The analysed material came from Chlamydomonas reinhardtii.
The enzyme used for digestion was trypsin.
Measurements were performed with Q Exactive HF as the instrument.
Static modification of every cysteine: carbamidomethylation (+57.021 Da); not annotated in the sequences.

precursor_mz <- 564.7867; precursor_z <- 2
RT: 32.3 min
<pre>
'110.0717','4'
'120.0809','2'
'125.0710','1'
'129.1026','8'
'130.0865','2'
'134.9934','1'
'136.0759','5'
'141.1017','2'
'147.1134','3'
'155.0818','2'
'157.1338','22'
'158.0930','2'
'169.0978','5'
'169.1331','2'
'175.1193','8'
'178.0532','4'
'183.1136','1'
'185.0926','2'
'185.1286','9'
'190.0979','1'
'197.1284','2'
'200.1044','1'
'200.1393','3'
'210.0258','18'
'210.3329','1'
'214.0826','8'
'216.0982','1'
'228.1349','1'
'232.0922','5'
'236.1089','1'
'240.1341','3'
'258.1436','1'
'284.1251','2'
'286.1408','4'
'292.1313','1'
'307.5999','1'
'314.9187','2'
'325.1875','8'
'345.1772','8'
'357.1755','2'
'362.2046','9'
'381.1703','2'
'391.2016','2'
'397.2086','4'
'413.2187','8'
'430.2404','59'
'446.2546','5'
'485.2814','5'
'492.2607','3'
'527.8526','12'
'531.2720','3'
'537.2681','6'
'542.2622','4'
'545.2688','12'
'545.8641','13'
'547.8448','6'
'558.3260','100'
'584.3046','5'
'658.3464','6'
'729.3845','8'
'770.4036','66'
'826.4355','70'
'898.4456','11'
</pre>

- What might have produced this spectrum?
  SSGAPALDPASR 99%

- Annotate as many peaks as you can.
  {"158.0930": "y1-NH3", "175.1193": "y1", "214.0826": "b3-H2O", "216.0982": "SGA internal", "232.0922": "b3", "240.1341": "APA internal", "284.1251": "DPA internal", "397.2086": "PALD internal", "413.2187": "y4-NH3", "430.2404": "y4", "545.2688": "y5", "584.3046": "b7", "658.3464": "y6", "729.3845": "y7", "826.4355": "y8"}

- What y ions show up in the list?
  y1, y4, y5, y6, y7 and y8.

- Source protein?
  Uncharacterized protein (CHLRE_01g001100v5, A0A2K3E4N7), residues 307 to 318.

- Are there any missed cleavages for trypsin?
  No site was missed.

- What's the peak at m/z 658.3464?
  The peak at m/z 658.3464 is assigned to y6, which represents the last 6 residues (LDPASR), charge 1+.